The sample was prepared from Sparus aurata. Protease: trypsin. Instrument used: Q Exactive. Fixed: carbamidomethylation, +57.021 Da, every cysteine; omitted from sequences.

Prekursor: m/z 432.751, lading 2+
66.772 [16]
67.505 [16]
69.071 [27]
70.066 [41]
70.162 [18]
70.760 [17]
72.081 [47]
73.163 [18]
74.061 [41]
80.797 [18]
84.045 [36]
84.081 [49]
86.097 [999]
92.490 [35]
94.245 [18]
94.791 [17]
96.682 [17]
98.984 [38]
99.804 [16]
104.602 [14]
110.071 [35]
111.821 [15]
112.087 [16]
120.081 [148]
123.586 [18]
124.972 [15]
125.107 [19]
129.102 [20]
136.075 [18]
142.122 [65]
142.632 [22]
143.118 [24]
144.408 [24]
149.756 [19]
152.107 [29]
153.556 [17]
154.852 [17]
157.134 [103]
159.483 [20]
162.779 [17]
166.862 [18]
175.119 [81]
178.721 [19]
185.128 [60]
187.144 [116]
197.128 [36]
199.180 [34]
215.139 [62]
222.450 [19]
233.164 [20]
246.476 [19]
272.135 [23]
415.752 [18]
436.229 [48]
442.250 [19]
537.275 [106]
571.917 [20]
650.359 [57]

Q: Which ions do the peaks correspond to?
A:
- y1, 175.119
- y3, 436.229
- y4, 537.275
- y5, 650.359
- b2, 215.139
- y2-NH3, 272.135
- b2-H2O, 197.128
- a2, 187.144
- T immonium, 74.061
- L/I immonium, 86.097
- R-NH3 immonium, 112.087
- F immonium, 120.081

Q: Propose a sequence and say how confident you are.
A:
1. LTLTFNR [very likely, 95%]